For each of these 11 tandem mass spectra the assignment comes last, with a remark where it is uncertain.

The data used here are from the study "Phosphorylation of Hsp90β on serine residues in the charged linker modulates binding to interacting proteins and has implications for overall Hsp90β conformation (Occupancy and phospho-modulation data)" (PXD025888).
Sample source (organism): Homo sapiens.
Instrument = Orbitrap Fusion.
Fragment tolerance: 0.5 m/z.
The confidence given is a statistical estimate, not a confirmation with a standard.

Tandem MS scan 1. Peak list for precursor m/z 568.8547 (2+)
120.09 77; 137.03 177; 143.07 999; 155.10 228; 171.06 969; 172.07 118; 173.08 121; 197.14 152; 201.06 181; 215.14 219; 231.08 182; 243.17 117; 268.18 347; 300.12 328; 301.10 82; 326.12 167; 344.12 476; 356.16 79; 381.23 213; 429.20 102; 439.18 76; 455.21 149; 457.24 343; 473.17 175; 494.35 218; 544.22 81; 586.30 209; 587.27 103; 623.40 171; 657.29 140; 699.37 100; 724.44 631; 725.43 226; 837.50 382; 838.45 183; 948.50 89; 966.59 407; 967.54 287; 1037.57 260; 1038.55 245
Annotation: 155.10 is y(1) +K(+8.01); 268.18 is y(2) +L; 381.23 is y(3) +I; 494.35 is y(4) +L; 623.40 is y(5) +E; 724.44 is y(6) +T; 837.50 is y(7) +I; 966.59 is y(8) +E; 1037.57 is y(9) +A; 171.06 is b(2) +VA; 300.12 is b(3) +E; 137.03 is y(1)-18; 948.50 is y(8)-18; 143.07 is a(2); 725.43 is y(6) isotope; 838.45 is y(7) isotope; 967.54 is y(8) isotope
Matches:
#1 VAEITELILK(+8.01): 99%
Elemental formula: C46[13C]6H93N9[15N]2O16; Taxon: Homo sapiens

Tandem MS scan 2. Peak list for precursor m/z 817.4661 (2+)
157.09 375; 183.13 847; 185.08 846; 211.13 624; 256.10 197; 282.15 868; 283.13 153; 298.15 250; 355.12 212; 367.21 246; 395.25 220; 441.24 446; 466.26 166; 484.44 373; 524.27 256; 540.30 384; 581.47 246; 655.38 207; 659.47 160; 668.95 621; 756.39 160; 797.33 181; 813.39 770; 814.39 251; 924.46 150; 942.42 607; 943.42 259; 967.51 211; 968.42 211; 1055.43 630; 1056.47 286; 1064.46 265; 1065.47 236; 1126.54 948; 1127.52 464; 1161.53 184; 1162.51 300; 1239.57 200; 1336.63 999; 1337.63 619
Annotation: 256.10 is y(2) +TK(+8.01); 441.24 is y(4) +GQ; 540.30 is y(5) +V; 655.38 is y(6) +D; 756.39 is y(7) +T; 813.39 is y(8) +G; 942.42 is y(9) +E; 1055.43 is y(10) +L; 1126.54 is y(11) +A; 1239.57 is y(12) +L; 1336.63 is y(13) +P; 668.95 is y(13)(2+); 185.08 is b(2) +AL; 298.15 is b(3) +I; 395.25 is b(4) +P; 924.46 is y(9)-18; 157.09 is a(2); 367.21 is a(4) or y(3)-17; 814.39 is y(8) isotope; 943.42 is y(9) isotope; 1056.47 is y(10) isotope; 1127.52 is y(11) isotope; 1337.63 is y(13) isotope
Matches:
#1 ALIPLALEGTDVGQTK(+8.01): 99%
Elemental formula: C66[13C]6H124N16[15N]2O24; Taxon: Homo sapiens

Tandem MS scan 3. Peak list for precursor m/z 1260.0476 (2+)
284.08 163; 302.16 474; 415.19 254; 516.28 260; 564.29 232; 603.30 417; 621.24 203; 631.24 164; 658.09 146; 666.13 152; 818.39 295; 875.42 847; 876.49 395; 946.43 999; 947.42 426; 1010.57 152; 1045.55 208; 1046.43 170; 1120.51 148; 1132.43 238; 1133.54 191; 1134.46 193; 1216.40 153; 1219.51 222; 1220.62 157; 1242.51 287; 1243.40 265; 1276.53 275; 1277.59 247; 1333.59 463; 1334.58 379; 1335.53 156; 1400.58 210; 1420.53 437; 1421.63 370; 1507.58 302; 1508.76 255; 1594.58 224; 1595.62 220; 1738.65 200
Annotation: 302.16 is y(2) +FK(+8.01); 415.19 is y(3) +L; 516.28 is y(4) +T; 603.30 is y(5) +S; 818.39 is y(7) +SQ; 875.42 is y(8) +G; 946.43 is y(9) +A; 1045.55 is y(10) +V; 1132.43 is y(11) +S; 1219.51 is y(12) +S; 1276.53 is y(13) +G; 1333.59 is y(14) +G; 1420.53 is y(15) +S; 1507.58 is y(16) +S; 1594.58 is y(17) +S; 1738.65 is y(19) +GS; 666.13 is b(6); 284.08 is y(2)-18; 876.49 is y(8) isotope; 947.42 is y(9) isotope; 1046.43 is y(10) isotope; 1133.54 is y(11) isotope; 1220.62 is y(12) isotope; 1277.59 is y(13) isotope; 1334.58 is y(14) isotope; 1421.63 is y(15) isotope; 1508.76 is y(16) isotope; 1595.62 is y(17) isotope
Matches:
#1 YSQGDDDGSSSSGGSSVAGSQSTLFK(+8.01): 99%
Elemental formula: C95[13C]6H155N27[15N]2O46; Taxon: Homo sapiens

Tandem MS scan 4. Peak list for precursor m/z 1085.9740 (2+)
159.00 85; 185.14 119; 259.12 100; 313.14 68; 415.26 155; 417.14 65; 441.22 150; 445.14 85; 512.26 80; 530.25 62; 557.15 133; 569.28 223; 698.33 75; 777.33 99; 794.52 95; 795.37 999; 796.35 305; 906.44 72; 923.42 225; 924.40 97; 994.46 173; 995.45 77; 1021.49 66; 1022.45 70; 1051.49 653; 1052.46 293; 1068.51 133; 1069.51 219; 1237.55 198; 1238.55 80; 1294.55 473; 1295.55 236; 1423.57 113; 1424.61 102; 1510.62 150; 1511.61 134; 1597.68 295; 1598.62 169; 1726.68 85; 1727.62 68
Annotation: 185.14 is y(1) +R(+10.01); 313.14 is y(2) +Q; 441.22 is y(4) +GA; 512.26 is y(5) +A; 569.28 is y(6) +G; 698.33 is y(7) +E; 795.37 is y(8) +P; 923.42 is y(9) +Q; 994.46 is y(10) +A; 1051.49 is y(11) +G; 1237.55 is y(12) +W; 1294.55 is y(13) +G; 1423.57 is y(14) +E; 1510.62 is y(15) +S; 1597.68 is y(16) +S; 1726.68 is y(17) +E; 259.12 is b(3) +SGN; 445.14 is b(4) +W; 777.33 is y(8)-18; 557.15 is b(5)-17; 417.14 is a(4); 159.00 is imm. W; 796.35 is y(8) isotope; 924.40 is y(9) isotope; 995.45 is y(10) isotope; 1052.46 is y(11) isotope; 1238.55 is y(12) isotope; 1295.55 is y(13) isotope; 1424.61 is y(14) isotope; 1511.61 is y(15) isotope; 1598.62 is y(16) isotope; 1727.62 is y(17) isotope
Matches:
#1 SGNWESSEGWGAQPEGAGAQR(+10.01): 99%
Elemental formula: C84[13C]6H129N25[15N]4O34; Taxon: Homo sapiens

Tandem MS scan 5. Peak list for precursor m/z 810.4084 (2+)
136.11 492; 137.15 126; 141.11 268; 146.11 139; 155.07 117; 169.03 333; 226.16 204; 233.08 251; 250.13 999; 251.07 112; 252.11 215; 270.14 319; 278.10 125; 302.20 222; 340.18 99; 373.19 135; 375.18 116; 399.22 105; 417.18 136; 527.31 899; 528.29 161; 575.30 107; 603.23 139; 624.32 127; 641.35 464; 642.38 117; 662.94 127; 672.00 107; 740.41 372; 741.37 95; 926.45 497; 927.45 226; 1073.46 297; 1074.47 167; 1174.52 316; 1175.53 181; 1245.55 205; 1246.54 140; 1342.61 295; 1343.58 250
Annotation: 155.07 is y(1) +K(+8.01); 302.20 is y(2) +F; 527.31 is y(4) +PQ; 641.35 is y(5) +N; 740.41 is y(6) +V; 926.45 is y(7) +W; 1073.46 is y(8) +F; 1174.52 is y(9) +T; 1245.55 is y(10) +A; 1342.61 is y(11) +P; 672.00 is y(11)(2+); 278.10 is b(2) +NY; 375.18 is b(3) +P; 624.32 is y(5)-17; 662.94 is y(11)-18(2+); 250.13 is a(2); 136.11 is imm. Y; 528.29 is y(4) isotope; 642.38 is y(5) isotope; 741.37 is y(6) isotope; 927.45 is y(7) isotope; 1074.47 is y(8) isotope; 1175.53 is y(9) isotope; 1246.54 is y(10) isotope; 1343.58 is y(11) isotope
Matches:
#1 NYPATFWVNPQFK(+8.01): 99%
Elemental formula: C73[13C]6H106N16[15N]2O19; Taxon: Homo sapiens

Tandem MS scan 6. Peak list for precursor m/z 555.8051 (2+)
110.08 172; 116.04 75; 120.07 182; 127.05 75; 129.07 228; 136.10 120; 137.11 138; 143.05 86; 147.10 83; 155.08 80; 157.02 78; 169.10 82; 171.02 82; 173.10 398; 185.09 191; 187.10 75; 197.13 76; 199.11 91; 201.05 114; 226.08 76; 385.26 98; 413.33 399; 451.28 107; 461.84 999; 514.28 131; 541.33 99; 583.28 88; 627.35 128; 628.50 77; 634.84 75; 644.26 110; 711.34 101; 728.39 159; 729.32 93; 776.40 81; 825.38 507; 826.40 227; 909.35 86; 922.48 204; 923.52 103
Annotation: 185.09 is y(1) +R(+10.01); 385.26 is y(3) +TV; 514.28 is y(4) +E; 627.35 is y(5) +L; 728.39 is y(6) +T; 825.38 is y(7) +P; 413.33 is y(7)(2+); 922.48 is y(8) +P; 461.84 is y(8)(2+); 711.34 is y(6)-17; 171.02 is b(2)-18; 729.32 is y(6) isotope; 826.40 is y(7) isotope; 923.52 is y(8) isotope
Matches:
#1 STPPTLETVR(+10.01): 99%
Elemental formula: C41[13C]6H81N9[15N]4O17; Taxon: Homo sapiens

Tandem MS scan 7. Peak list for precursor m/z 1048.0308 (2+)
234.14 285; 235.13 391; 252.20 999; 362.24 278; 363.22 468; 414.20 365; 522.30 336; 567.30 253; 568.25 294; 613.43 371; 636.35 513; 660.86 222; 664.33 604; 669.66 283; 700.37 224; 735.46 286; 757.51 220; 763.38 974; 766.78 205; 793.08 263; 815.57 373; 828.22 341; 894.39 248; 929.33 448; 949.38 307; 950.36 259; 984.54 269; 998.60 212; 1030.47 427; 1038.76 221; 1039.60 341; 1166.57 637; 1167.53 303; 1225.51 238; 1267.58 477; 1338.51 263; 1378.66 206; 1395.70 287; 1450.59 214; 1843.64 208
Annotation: 252.20 is y(2) +PK(+8.01); 757.51 is y(6); 998.60 is y(8) +QL; 1166.57 is y(10) +PA; 1267.58 is y(11) +T; 1395.70 is y(12) +Q; 766.78 is y(13)(2+) +H; 815.57 is y(14)(2+) +P; 700.37 is b(6); 828.22 is b(7) +Q; 929.33 is b(8) +T; 1225.51 is b(11) +PAQ; 613.43 is b(11)(2+); 1338.51 is b(12) +L; 669.66 is b(12)(2+); 234.14 is y(2)-18; 235.13 is y(2)-17; 362.24 is y(3)-18; 1378.66 is y(12)-17; 660.86 is b(12)-18(2+); 1038.76 is precursor-18(2+); 1167.53 is y(10) isotope
Matches:
#1 YGMNPHQTPAQLYTLQPK(+8.01): 99%
Elemental formula: C88[13C]6H143N23[15N]2O27S; Taxon: Homo sapiens

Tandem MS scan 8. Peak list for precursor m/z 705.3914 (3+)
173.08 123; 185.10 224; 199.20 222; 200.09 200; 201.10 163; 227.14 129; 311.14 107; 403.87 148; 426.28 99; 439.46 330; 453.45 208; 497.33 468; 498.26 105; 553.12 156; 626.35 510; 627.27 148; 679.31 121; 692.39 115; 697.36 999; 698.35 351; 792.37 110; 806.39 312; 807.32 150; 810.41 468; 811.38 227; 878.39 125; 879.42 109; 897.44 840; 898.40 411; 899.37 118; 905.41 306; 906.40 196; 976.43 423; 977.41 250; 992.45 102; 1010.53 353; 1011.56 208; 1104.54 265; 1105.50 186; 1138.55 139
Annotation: 185.10 is y(1) +R(+10.01); 426.28 is y(3) +QL; 497.33 is y(4) +A; 626.35 is y(5) +E; 697.36 is y(6) +A; 810.41 is y(7) +L; 897.44 is y(8) +S; 1010.53 is y(9) +L; 1138.55 is y(10) +Q; 227.14 is b(2) +IL; 692.39 is b(6); 806.39 is b(7) +N; 403.87 is b(7)(2+); 905.41 is b(8) +V; 453.45 is b(8)(2+); 976.43 is b(9) +A; 1104.54 is b(10) +Q; 553.12 is b(10)(2+); 679.31 is y(6)-18; 792.37 is y(7)-18; 199.20 is a(2); 498.26 is y(4) isotope; 627.27 is y(5) isotope; 698.35 is y(6) isotope; 807.32 is b(7) isotope; 811.38 is y(7) isotope; 898.40 is y(8) isotope; 906.40 is b(8) isotope; 977.41 is b(9) isotope; 1011.56 is y(9) isotope; 1105.50 is b(10) isotope
Matches:
#1 ILEAHQNVAQLSLAEAQLR(+10.01): 99%
Elemental formula: C85[13C]6H154N24[15N]4O29; Taxon: Homo sapiens

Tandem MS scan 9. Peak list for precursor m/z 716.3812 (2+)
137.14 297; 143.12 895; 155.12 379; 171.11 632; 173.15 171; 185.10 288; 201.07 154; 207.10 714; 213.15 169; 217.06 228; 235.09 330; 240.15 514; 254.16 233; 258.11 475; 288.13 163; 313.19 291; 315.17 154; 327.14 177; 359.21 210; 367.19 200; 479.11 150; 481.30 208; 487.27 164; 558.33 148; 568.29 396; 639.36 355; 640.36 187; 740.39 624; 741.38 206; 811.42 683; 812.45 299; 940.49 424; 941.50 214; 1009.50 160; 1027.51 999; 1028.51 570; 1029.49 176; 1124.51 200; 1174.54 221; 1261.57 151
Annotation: 155.12 is y(1) +K(+8.01); 254.16 is y(2) +V; 367.19 is y(3) +L; 481.30 is y(4) +N; 568.29 is y(5) +S; 639.36 is y(6) +A; 740.39 is y(7) +T; 811.42 is y(8) +A; 940.49 is y(9) +E; 1027.51 is y(10) +S; 1174.54 is y(11) +F; 1261.57 is y(12) +S; 171.11 is b(2) +GL; 258.11 is b(3) +S; 137.14 is y(1)-18; 1009.50 is y(10)-18; 240.15 is b(3)-18; 143.12 is a(2); 640.36 is y(6) isotope; 741.38 is y(7) isotope; 812.45 is y(8) isotope; 941.50 is y(9) isotope; 1028.51 is y(10) isotope
Matches:
#1 GLSFSEATASNLVK(+8.01): 99%
Elemental formula: C56[13C]6H102N14[15N]2O22; Taxon: Homo sapiens

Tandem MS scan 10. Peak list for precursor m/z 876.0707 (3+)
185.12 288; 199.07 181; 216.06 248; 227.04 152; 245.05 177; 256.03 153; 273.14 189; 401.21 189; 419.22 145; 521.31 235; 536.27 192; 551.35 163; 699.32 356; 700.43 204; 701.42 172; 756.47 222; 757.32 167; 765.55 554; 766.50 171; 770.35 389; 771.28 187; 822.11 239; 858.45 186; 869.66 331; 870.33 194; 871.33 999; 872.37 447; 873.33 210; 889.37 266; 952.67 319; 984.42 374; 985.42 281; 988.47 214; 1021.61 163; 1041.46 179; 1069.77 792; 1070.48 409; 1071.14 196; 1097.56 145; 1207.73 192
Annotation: 185.12 is y(1) +R(+10.01); 536.27 is y(4) +GYM; 699.32 is y(5) +Y; 770.35 is y(6) +A; 871.33 is y(7) +T; 984.42 is y(8) +L; 1097.56 is y(9) +L; 869.66 is y(15)(2+); 952.67 is y(16)(2+) +R(+10.01); 1069.77 is y(18)(2+) +PH; 245.05 is b(2) +ED; 889.37 is b(7); 765.55 is b(13)(2+); 822.11 is b(14)(2+) +L; 227.04 is b(2)-18; 756.47 is b(13)-18(2+); 870.33 is precursor-18(3+); 700.43 is y(5) isotope; 771.28 is y(6) isotope; 872.37 is y(7) isotope; 985.42 is y(8) isotope
Matches:
#1 EDEDPHR(+10.01)PPTSEELLTAYGYMR(+10.01): 99%
Elemental formula: C100[13C]12H168N22[15N]8O40S; Taxon: Homo sapiens

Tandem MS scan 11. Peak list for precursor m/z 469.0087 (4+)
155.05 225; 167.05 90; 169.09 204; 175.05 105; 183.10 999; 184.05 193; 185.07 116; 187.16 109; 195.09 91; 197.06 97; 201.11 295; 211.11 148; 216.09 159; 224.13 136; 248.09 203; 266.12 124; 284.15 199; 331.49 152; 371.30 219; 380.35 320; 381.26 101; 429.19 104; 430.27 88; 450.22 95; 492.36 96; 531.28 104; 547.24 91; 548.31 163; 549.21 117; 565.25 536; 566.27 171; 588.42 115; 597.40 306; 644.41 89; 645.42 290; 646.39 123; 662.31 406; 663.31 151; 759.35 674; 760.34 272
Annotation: none made
Matches: unassigned